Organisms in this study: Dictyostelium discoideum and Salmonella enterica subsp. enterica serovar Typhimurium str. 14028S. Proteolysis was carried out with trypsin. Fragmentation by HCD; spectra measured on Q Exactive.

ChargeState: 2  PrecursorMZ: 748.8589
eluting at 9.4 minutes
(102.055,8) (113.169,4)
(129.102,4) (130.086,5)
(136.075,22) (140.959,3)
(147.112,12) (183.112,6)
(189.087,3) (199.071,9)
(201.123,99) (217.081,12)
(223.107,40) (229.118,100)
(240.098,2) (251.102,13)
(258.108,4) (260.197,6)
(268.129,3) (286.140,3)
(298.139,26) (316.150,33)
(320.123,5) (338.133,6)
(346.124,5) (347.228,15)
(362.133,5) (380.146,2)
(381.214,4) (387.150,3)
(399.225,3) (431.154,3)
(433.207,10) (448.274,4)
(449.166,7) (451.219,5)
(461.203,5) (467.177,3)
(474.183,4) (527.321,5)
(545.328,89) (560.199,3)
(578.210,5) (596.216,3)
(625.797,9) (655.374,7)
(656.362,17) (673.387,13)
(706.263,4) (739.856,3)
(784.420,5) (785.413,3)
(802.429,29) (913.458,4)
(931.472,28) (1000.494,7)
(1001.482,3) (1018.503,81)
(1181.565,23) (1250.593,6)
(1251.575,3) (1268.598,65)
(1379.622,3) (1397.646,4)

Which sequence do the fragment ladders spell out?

The precursor ion at m/z 748.8589 carries charge 2+, so its neutral mass is 1495.703 Da.

Reading the y ions from the C-terminus, with water plus a proton (19.018) as the start:
y1 147.112: +128.094 = K
y2 260.197: +113.085 = L/I
y3 347.228: +87.031 = S
y4 448.274: +101.046 = T
y5 545.328: +97.054 = P
y6 673.387: +128.059 = Q
y7 802.429: +129.042 = E
y8 931.472: +129.043 = E
y9 1018.503: +87.031 = S
y10 1181.565: +163.062 = Y
y11 1268.598: +87.033 = S
y12 1397.646: +129.048 = E
Last y -> MH+ (whole peptide): 99.06 = V

Beginning at a proton (1.007), read the b ions from the N-terminus:
b2 229.118: +228.111 = perhaps D + L/I, or E + V, or M + P (order unknown)
b3 316.150: +87.032 = S

The sequence assigned to this spectrum is VESYSEEQPTSLK, and its computed mass is 1495.704 Da. Caveat: nothing in these steps tells L from I.

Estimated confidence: firm, 99%
Marked peaks: imm(E) 102.06, y1-18 129.10, y1-17 130.09, imm(Y) 136.08, y1 147.11, internal-TS 189.09, internal-ES-18 199.07, a2 201.12, internal-ES 217.08, internal-SY-28 223.11, b2 229.12, internal-EQ-18 240.10, internal-SY 251.10, internal-EQ 258.11, y2 260.20, internal-PTS-18 268.13, internal-PTS 286.14, b3-18 298.14, b3 316.15, internal-SYS-18 320.12, internal-SYS 338.13, internal-SEE 346.12, y3 347.23, internal-ESY-18 362.13, internal-ESY 380.15, internal-EEQ 387.15, internal-PTSL 399.23, y4 448.27, b4-18 461.20, internal-ESYS 467.18, internal-SEEQ 474.18, y5-18 527.32, y5 545.33, y11-18^2+ 625.80, y6-18 655.37, y6-17 656.36, y6 673.39, precursor-18^2+ 739.86, y7-18 784.42, y7 802.43, y8-18 913.46, y8 931.47, y9-18 1000.49, y9-17 1001.48, y9 1018.50, y10 1181.57, y11-18 1250.59, y11-17 1251.58, y11 1268.60, y12-18 1379.62, y12 1397.65